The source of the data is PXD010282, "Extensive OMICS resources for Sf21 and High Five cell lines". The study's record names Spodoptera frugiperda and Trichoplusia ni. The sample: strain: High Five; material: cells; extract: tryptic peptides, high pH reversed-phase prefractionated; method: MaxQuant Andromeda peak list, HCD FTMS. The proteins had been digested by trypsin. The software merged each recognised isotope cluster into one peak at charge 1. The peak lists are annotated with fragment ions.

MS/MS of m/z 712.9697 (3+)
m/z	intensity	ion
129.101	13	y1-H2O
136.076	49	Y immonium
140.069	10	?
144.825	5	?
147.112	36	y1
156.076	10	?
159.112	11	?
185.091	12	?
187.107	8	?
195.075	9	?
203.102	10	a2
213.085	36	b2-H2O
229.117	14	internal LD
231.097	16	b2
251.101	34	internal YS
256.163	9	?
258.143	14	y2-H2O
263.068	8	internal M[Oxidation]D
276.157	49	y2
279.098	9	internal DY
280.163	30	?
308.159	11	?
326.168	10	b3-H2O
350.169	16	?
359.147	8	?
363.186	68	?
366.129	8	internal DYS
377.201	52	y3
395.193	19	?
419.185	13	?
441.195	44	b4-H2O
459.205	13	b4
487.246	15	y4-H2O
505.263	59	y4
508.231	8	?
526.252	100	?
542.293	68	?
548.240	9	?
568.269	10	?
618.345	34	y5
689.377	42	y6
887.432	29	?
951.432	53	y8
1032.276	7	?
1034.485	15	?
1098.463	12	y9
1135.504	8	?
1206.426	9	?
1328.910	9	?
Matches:
- ETLDYSDNTM[Oxidation]DM[Oxidation]AIQTEK - 99%
Mods: oxidation on M10 and oxidation on M12; Calculated mass: 2135.8875 Da; Precursor mass error: -0.1 ppm; Matched intensity: 55%; Cleavages seen: 10 of 17; Neutral mass: 2135.887 Da